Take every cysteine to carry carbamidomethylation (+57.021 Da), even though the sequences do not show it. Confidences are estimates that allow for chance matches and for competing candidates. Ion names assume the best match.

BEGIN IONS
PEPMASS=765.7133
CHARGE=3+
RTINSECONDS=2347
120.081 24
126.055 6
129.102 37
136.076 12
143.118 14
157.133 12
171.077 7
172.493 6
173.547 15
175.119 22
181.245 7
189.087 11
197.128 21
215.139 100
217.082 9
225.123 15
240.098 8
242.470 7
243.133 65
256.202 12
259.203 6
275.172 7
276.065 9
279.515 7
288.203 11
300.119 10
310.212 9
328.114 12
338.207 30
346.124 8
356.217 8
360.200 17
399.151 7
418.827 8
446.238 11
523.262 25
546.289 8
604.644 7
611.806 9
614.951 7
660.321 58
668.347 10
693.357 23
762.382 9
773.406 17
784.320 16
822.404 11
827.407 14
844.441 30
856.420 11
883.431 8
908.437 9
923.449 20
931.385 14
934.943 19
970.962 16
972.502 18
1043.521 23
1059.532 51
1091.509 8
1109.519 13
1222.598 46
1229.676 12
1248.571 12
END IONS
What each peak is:
175.12 → y1
360.20 → y3
523.26 → y4
660.32 → y5
773.41 → y6
844.44 → y7
972.50 → y8
1059.53 → y9
1222.60 → y10
611.81 → y10^2
668.35 → y11^2
762.38 → y13^2
934.94 → y16^2
243.13 → b2
356.22 → b3
827.41 → y7-NH3
225.12 → b2-H2O
338.21 → b3-H2O
215.14 → a2
171.08 → int ST-H2O
189.09 → int ST
217.08 → int SE
328.11 → int SEE-H2O
346.12 → int SEE
136.08 → imm. Y
Candidates:
- ELIASEESTLYSQAIHYANR (0.99)
Modifications: none
Precursor error: +0.1 ppm
Intensity explained: 57%
Bonds covered: 14 of 19
Observed mass: 2294.118 Da
Order taken from the database: E1-L2, S5-E7, S8-T9, A18-N19
Further peaks fit a co-eluting peptide: FDKDYDFEQANTEFEELR (3+, m/z 766.01): y2 288.20, y4 546.29, y5 693.36, b6 784.32, y6 822.40, y7 923.45, b7 931.39

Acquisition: Protease used: trypsin. Mass spectrometer: Orbitrap Fusion.